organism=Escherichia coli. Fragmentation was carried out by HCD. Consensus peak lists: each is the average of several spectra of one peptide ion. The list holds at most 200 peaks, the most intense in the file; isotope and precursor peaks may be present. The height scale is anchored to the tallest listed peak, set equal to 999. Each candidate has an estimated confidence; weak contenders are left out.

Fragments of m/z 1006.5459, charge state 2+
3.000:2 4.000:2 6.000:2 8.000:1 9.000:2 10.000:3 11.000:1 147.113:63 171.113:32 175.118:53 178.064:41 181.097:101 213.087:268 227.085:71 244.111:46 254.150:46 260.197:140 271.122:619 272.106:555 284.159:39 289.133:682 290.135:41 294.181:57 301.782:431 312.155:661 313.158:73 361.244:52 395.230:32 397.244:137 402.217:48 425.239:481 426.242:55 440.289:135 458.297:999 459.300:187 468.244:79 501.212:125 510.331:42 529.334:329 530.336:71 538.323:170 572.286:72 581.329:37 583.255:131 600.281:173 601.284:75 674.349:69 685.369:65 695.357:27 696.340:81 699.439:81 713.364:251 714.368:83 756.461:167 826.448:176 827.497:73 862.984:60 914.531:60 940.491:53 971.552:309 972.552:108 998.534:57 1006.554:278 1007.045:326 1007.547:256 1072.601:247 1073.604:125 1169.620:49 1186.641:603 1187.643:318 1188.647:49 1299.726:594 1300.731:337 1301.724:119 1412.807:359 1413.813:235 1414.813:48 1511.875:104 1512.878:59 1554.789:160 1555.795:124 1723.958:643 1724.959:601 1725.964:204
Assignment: C(cam)KPDVIINTGSAGGLAPTLK
Confidence: 99%
Other candidates: n/a
Mods: carbamidomethylation on C1
Formula: C87H150N24O28S
Cleavages seen: 16 of 19
Protein's organism: Escherichia coli
Annotation:
147.113,y1 +K
260.197,y2 +L
361.244,y3 +T
458.297,y4 +P
529.334,y5 +A
699.439,y7 +GL
756.461,y8 +G
827.497,y9 +A
914.531,y10 +S
971.552,y11 +G
1072.601,y12 +T
1186.641,y13 +N
1299.726,y14 +I
1412.807,y15 +I
1511.875,y16 +V
1723.958,y18 +PD
289.133,b2 +C(cam)K
501.212,b4 +PD
600.281,b5 +V
713.364,b6 +I
826.448,b7 +I
940.491,b8 +N
1554.789,b16
440.289,y4-H2O
1169.620,y13-NH3
271.122,b2-H2O
272.106,b2-NH3
583.255,b5-NH3
695.357,b6-H2O
696.340,b6-NH3
572.286,a5
685.369,a6
1006.554,precursor^2
171.113,int. GL
213.087,int. PD
312.155,int. PDV
425.239,int. PDVI
538.323,int. PDVII
290.135,b2 isotope
313.158,int. PDV isotope
426.242,int. PDVI isotope
459.300,y4 isotope
530.336,y5 isotope
601.284,b5 isotope
714.368,b6 isotope
972.552,y11 isotope
1007.045,precursor^2 isotope
1007.547,precursor^2 2nd isotope
1073.604,y12 isotope
1187.643,y13 isotope
1188.647,y13 2nd isotope
1300.731,y14 isotope
1301.724,y14 2nd isotope
1413.813,y15 isotope
1414.813,y15 2nd isotope
1512.878,y16 isotope
1555.795,b16 isotope
1724.959,y18 isotope
1725.964,y18 2nd isotope